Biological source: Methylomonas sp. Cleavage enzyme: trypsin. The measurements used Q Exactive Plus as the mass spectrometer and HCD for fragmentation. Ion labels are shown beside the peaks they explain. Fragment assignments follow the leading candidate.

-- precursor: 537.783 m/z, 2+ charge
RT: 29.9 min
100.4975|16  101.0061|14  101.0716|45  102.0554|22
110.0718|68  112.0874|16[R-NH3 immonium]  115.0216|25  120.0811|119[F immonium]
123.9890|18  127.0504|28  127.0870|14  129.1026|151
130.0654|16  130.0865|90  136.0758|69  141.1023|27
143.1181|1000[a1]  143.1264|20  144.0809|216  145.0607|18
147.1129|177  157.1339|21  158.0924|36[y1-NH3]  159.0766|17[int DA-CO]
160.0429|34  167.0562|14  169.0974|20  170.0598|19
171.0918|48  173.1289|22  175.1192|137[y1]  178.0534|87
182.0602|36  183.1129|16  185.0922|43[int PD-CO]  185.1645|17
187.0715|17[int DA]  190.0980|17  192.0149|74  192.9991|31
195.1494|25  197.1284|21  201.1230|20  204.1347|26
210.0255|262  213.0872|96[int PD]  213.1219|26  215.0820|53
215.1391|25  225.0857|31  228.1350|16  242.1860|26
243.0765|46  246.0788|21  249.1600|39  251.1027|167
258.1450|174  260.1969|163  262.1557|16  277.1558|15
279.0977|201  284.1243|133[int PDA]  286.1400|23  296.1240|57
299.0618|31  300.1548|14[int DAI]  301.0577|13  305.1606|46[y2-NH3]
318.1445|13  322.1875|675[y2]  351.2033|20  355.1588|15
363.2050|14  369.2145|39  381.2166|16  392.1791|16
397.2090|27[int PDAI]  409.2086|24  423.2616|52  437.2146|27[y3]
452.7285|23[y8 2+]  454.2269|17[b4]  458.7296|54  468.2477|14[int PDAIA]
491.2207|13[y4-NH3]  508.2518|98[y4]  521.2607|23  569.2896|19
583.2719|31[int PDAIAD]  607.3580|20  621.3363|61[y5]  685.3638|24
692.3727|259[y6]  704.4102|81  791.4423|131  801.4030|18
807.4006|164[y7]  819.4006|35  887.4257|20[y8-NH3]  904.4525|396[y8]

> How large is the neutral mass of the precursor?
It comes to 1073.551 Da, via (m/z − 1.00728) × 2.

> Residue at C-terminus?
Residue: arginine (R).

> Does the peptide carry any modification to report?
Yes: carbamidomethylation on the N-terminus.

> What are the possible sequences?
[Carbamidomethyl]-IPDAIADFR
Est. probability: 90%

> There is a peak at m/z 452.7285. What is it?
The m/z 452.7285 peak is y8 2+, meaning the last 8 residues (PDAIADFR), charge 2+.

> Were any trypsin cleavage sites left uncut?
None.

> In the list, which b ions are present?
b4.